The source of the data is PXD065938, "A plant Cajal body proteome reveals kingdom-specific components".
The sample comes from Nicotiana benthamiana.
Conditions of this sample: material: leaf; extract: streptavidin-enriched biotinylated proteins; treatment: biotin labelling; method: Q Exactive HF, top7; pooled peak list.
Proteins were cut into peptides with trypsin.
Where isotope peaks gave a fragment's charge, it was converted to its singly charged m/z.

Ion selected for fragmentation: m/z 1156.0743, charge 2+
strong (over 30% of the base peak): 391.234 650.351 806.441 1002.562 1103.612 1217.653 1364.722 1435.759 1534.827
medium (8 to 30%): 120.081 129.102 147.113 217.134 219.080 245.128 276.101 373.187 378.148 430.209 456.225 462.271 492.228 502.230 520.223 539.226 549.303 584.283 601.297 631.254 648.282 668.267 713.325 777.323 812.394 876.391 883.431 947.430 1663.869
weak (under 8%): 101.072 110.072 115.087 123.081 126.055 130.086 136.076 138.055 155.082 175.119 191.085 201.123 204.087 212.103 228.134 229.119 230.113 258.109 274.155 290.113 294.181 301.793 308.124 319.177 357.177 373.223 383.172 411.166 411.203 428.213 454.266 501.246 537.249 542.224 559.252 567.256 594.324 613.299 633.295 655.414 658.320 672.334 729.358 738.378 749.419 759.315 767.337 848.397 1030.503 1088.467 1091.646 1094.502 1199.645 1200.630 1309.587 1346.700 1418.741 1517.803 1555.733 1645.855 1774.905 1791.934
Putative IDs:
1) M(+15.99)AGPFQEVAFNTPVGVTSAPFK (99%)
Modified residues: oxidation on M1 | Molecular formula: C106H159N25O31S | Calculated mass: 2310.1355 Da | Error: -0.6 ppm | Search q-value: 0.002 | Protein match: Peptidyl-prolyl cis-trans isomerase (LOC104233202, A0A1U7X1Z4) | Neutral mass: 2310.134 Da | Stretches of unproven order: M1-A2, P4-F5, P13-V14
Assigned peaks:
| m/z | ion |
|---|---|
| 101.072 | Imm-Q |
| 120.081 | Imm-F |
| 129.102 | y1-H2O |
| 130.086 | y1-NH3 |
| 147.113 | y1 |
| 155.082 | b2-CH4SO |
| 191.085 | a2 |
| 201.123 | internal VT |
| 212.103 | b3-CH4SO |
| 217.134 | internal PF-CO |
| 219.080 | b2 |
| 229.119 | internal EV |
| 230.113 | internal QE-CO |
| 245.128 | internal PF |
| 258.109 | internal QE |
| 276.101 | b3 |
| 294.181 | y2 |
| 357.177 | internal QEV |
| 373.187 | internal PFQ |
| 373.223 | y3-H2O |
| 391.234 | y3 |
| 428.213 | internal QEVA |
| 430.209 | internal GPFQ |
| 454.266 | internal PVGVT |
| 456.225 | b5-CH4SO |
| 462.271 | y4 |
| 492.228 | a5 |
| 502.230 | internal PFQE |
| 520.223 | b5 |
| 549.303 | y5 |
| 584.283 | b6-CH4SO |
| 601.297 | internal PFQEV |
| 631.254 | b6-NH3 |
| 648.282 | b6 |
| 650.351 | y6 |
| 672.334 | internal PFQEVA |
| 713.325 | b7-CH4SO |
| 749.419 | y7 |
| 759.315 | b7-H2O |
| 777.323 | b7 |
| 806.441 | y8 |
| 812.394 | b8-CH4SO |
| 848.397 | a8 |
| 876.391 | b8 |
| 883.431 | b9-CH4SO |
| 947.430 | b9 |
| 1002.562 | y10 |
| 1030.503 | b10-CH4SO |
| 1094.502 | b10 |
| 1103.612 | y11 |
| 1199.645 | y12-H2O |
| 1200.630 | y12-NH3 |
| 1217.653 | y12 |
| 1309.587 | b12 |
| 1346.700 | y13-H2O |
| 1364.722 | y13 |
| 1418.741 | y14-NH3 |
| 1435.759 | y14 |
| 1517.803 | y15-NH3 |
| 1534.827 | y15 |
| 1645.855 | y16-H2O |
| 1663.869 | y16 |
| 1774.905 | y17-NH3 |
| 1791.934 | y17 |